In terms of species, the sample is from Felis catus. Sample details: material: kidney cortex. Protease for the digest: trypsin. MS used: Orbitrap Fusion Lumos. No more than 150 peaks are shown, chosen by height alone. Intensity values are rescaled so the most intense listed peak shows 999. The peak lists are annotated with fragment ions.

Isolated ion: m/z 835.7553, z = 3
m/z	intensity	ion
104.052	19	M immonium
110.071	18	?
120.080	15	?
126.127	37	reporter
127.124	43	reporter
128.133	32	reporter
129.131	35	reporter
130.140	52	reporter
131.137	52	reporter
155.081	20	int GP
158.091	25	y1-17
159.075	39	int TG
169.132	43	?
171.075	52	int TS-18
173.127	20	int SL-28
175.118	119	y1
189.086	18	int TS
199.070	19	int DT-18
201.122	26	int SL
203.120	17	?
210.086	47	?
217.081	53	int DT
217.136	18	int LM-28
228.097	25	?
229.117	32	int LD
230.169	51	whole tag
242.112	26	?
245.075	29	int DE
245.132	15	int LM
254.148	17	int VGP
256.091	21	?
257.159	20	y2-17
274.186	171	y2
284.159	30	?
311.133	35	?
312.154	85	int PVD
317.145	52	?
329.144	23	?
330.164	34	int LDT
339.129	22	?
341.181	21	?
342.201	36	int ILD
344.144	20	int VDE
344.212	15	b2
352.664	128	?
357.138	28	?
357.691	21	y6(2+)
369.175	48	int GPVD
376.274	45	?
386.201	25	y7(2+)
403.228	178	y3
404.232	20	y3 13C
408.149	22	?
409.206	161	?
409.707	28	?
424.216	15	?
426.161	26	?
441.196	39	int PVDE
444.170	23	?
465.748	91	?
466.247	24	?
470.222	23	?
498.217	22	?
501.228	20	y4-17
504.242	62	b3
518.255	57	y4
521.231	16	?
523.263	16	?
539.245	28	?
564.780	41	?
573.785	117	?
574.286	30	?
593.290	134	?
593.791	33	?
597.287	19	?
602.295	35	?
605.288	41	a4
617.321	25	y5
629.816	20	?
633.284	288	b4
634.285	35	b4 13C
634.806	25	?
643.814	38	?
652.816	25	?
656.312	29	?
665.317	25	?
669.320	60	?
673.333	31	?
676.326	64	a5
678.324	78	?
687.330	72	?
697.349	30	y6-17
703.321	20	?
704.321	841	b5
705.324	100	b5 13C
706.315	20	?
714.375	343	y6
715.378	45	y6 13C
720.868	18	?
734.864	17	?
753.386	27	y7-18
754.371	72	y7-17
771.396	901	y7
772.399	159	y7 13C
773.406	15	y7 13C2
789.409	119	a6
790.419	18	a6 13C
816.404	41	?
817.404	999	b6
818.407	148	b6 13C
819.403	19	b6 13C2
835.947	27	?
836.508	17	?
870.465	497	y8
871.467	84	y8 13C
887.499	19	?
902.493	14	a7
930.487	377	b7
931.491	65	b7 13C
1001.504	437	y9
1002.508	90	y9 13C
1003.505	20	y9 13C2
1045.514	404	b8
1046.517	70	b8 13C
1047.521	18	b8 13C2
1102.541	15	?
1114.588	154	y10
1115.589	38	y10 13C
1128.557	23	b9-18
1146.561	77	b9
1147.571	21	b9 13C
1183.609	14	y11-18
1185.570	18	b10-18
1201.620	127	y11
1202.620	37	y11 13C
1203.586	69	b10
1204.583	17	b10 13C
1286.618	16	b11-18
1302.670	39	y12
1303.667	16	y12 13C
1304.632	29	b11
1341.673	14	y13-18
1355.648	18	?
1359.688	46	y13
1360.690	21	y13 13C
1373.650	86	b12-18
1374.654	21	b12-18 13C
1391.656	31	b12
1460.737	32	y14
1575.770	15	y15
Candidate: [TMT6plex]-GGC[Carbamidomethyl]EAILDTGTSLMVGPVDEVR, 99%
Molecular formula: C102[13C]4H178N27[15N]O37S2; Calculated mass: 2504.2454 Da; Mass error: -0.5 ppm; Matched intensity: 81%; Bonds covered: 20 of 21; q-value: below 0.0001; Stretches of unproven order: G1-G2